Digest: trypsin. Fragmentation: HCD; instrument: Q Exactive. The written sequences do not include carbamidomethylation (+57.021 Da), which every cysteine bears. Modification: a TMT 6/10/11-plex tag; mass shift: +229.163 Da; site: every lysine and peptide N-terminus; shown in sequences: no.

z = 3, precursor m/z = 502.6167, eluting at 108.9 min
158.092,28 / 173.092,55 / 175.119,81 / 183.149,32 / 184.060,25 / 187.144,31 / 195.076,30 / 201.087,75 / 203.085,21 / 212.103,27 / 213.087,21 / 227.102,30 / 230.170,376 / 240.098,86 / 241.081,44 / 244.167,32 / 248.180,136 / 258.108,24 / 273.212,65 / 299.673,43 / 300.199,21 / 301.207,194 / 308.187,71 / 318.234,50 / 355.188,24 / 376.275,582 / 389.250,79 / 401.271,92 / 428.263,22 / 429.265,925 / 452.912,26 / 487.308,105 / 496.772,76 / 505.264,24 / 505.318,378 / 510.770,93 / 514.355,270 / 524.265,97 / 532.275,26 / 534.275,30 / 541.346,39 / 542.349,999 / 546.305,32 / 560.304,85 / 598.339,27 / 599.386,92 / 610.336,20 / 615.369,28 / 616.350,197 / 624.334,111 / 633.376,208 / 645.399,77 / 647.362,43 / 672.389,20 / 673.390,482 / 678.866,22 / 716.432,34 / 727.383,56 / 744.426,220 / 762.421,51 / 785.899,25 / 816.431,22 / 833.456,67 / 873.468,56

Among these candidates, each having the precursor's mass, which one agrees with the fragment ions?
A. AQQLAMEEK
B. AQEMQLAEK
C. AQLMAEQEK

C, which is AQLMAEQEK.

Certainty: very high
Annotation:
y1+ +K: 376.275
y2+ +E: 505.318
y3+ +Q: 633.376
y4+ +E: 762.421
y5+ +A: 833.456
b1+ +A: 301.207
b2+ +Q: 429.265
b3+ +L: 542.349
b4+ +M: 673.390
b5+ +A: 744.426
b6+ +E: 873.468
y2-H2O+: 487.308
y3-H2O+: 615.369
y3-NH3+: 616.350
y3-H2O++: 308.187
y5-NH3+: 816.431
a1+: 273.212
a2+: 401.271
a3+: 514.355
a4+: 645.399
a5+: 716.432
internal AE-CO: 173.092
internal AE: 201.087
internal MA: 203.085
internal EQ-H2O: 240.098
internal EQ: 258.108
cleaved tag: 230.170